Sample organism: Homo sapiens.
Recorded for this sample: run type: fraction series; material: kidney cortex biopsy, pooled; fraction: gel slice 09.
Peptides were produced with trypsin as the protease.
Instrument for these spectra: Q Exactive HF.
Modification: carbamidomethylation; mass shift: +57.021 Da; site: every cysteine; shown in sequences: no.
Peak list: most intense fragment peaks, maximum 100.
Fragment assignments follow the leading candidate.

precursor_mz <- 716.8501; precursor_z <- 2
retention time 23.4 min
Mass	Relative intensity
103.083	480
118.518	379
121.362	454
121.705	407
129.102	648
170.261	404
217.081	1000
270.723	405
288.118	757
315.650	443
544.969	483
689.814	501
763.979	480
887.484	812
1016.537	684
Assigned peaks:
- y8, 887.484
- y9 +E, 1016.537
- b2 +SE, 217.081
- b3 +A, 288.118
- y1-H2O, 129.102
Sequence: SEAEEGEVRTPTK - 0.90
Modified residues: none; Molecular formula: C58H97N17O25; Theoretical neutral mass: 1431.6842 Da; Matched intensity: 47%